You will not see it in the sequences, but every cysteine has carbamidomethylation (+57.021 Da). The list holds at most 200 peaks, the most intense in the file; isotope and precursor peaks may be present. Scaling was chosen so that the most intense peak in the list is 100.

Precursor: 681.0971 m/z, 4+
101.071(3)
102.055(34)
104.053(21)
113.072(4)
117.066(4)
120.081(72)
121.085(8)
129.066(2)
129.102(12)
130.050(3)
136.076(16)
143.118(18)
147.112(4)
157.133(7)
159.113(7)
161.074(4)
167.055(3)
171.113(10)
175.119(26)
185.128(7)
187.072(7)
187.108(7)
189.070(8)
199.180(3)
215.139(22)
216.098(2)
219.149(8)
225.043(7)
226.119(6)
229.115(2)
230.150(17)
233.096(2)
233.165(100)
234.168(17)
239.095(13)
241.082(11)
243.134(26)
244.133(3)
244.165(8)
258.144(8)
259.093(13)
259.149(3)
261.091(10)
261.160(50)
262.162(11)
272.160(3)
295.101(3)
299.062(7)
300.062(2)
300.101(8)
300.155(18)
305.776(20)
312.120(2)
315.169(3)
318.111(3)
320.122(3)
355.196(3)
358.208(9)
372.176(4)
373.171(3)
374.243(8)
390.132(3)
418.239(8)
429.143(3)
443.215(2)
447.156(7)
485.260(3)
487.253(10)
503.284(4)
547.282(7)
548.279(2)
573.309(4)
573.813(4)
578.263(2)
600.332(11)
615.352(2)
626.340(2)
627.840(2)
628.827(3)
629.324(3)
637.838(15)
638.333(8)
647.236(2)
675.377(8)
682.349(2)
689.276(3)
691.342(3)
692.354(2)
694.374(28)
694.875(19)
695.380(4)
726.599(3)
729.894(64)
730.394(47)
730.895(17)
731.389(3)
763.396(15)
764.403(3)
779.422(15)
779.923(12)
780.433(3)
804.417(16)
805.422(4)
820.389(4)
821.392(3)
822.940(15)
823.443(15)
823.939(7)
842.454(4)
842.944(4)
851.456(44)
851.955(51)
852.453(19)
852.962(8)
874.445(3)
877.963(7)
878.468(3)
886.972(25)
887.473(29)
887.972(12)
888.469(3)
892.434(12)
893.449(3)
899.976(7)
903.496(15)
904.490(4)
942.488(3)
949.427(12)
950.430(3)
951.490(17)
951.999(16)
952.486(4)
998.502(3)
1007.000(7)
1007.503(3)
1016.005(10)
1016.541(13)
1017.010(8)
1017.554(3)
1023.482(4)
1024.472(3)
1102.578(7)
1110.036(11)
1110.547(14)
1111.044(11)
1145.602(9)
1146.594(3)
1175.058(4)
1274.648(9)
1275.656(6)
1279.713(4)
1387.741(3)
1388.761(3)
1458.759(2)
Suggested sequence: FIIEGMEEAGSVALEELVEKEKDR
Reliability: near certain
Competing matches: -
Elemental formula: C118H193N29O42S
Calculated monoisotopic mass: 2720.3579 Da
Share of listed intensity explained: 78%
Backbone bonds with an ion: 19 of 23
Protein match: Beta-Ala-His dipeptidase (CNDP1, Q96KN2)
Residues: 193-216
Taxon: Homo sapiens
Identified fragments: 101.071 AG-CO internal, 102.055 Imm-E, 104.053 Imm-M, 120.081 Imm-F, 121.085 Imm-F+i, 129.066 AG internal, 143.118 VA-CO internal, 157.133 AL-CO internal, 159.113 SV-CO internal, 161.074 GM-CO internal, 171.113 VA internal, 175.119 y1, 185.128 AL internal, 187.072 EG internal, 187.108 SV internal, 189.070 GM internal, 215.139 IE-CO internal, 216.098 AGS internal, 230.150 EK-CO internal, 233.096 ME-CO internal, 233.165 a2, 234.168 a2+i, 241.082 EE-H2O internal, 243.134 IE internal, 258.144 EK internal, 259.093 EE internal, 259.149 EK internal+i, 261.091 ME internal, 261.160 b2, 262.162 b2+i, 300.101 EGM-H2O internal, 300.155 IEG internal, 318.111 EGM internal, 372.176 LEE internal, 373.171 EKD internal, 374.243 b3, 390.132 MEE internal, 418.239 y3, 443.215 ALEE internal, 447.156 EGME internal, 485.260 LEEL internal, 503.284 b4, 547.282 y4, 573.309 y9(2+), 573.813 y9(2+)+i, 628.827 y10-H2O(2+), 629.324 y10-H2O(2+)+i, 637.838 y10(2+), 675.377 y5, 691.342 b6, 694.374 y11(2+), 694.875 y11(2+)+i, 695.380 y11(2+)+2i, 729.894 y12(2+), 730.394 y12(2+)+i, 730.895 y12(2+)+2i, 779.422 y13(2+), 779.923 y13(2+)+i, 804.417 y6, 805.422 y6+i, 820.389 b7, 821.392 b7+i, 822.940 y14(2+), 823.443 y14(2+)+i, 823.939 y14(2+)+2i, 842.454 y15-H2O(2+), 842.944 y15-NH3(2+), 851.456 y15(2+), 851.955 y15(2+)+i, 852.453 y15(2+)+2i, 877.963 y16-H2O(2+), 878.468 y16-H2O(2+)+i, 886.972 y16(2+), 887.473 y16(2+)+i, 887.972 y16(2+)+2i, 888.469 y16(2+)+3i, 903.496 y7, 942.488 y17-H2O(2+), 949.427 b8, 950.430 b8+i, 951.490 y17(2+), 951.999 y17(2+)+i, 1007.000 y18-H2O(2+), 1007.503 y18-H2O(2+)+i, 1016.005 y18(2+), 1110.036 y20(2+), 1145.602 y9, 1274.648 y10, 1275.656 y10+i, 1387.741 y11, 1458.759 y12

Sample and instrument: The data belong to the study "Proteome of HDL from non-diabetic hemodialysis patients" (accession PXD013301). The analysed material came from Homo sapiens. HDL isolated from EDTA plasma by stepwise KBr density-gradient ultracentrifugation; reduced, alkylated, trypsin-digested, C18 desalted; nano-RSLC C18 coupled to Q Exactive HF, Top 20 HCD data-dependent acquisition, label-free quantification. Conditions of this sample: material: HDL from plasma; clinical group: hemodialysis, non-diabetic. Digest: trypsin.